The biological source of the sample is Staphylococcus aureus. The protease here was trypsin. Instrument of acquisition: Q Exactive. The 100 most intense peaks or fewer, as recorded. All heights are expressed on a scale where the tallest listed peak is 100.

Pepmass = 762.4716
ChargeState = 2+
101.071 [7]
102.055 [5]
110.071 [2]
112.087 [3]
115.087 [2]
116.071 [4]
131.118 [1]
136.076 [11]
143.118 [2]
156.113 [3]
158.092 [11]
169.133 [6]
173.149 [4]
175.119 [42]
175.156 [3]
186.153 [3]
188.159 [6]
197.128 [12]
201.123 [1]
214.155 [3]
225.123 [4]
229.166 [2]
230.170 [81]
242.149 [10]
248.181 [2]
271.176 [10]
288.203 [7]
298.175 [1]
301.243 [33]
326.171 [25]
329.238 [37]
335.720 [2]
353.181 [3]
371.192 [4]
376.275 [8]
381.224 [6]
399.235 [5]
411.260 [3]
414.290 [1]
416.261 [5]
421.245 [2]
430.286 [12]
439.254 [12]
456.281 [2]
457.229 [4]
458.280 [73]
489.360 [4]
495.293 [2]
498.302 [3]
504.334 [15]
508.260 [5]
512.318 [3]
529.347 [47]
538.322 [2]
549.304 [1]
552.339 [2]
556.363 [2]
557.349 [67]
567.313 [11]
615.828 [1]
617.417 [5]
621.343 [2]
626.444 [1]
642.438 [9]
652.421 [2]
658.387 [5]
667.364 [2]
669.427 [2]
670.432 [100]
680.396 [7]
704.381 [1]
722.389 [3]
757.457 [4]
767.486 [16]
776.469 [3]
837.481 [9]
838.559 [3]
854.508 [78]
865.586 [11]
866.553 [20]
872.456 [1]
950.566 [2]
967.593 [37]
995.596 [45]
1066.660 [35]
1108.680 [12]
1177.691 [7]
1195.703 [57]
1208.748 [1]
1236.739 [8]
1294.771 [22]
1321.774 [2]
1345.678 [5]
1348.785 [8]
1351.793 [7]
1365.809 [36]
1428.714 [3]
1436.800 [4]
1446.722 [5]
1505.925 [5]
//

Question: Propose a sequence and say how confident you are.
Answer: (+229.16)-VEVLPVEIQIR (99%)

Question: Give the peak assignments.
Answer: imm(Q) at 101.07, imm(E) at 102.06, imm(R-17) at 112.09, y1-17 at 158.09, PV-28 internal at 169.13, y1 at 175.12, PV internal at 197.13, IQ-28 internal at 214.16, tag ion at 230.17, IQ internal at 242.15, y2-17 at 271.18, y2 at 288.20, a1 at 301.24, PVE internal at 326.17, b1 at 329.24, EIQ-18 internal at 353.18, EIQ internal at 371.19, y3-17 at 399.24, y3 at 416.26, a2 at 430.29, EVLP internal at 439.25, b2 at 458.28, y4-17 at 512.32, y4 at 529.35, b3 at 557.35, PVEIQ internal at 567.31, a4 at 642.44, b4-18 at 652.42, y5 at 658.39, b4 at 670.43, PVEIQI internal at 680.40, y6 at 757.46, b5 at 767.49, y7-17 at 837.48, a6 at 838.56, y7 at 854.51, b6 at 866.55, y8-17 at 950.57, y8 at 967.59, b7 at 995.60, y9 at 1066.66, b8 at 1108.68, y10-18 at 1177.69, y10 at 1195.70, a9 at 1208.75, b9 at 1236.74

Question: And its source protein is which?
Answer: GTP pyrophosphokinase (QU38_16625, A0AA40JKP3), residues 168 to 178 (not unique: other genes encoding it, 2).

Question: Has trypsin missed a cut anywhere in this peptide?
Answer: None were missed.

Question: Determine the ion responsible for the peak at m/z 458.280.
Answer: You are looking at b2 at m/z 458.280, which corresponds to the first 2 residues (VE), charge 1+.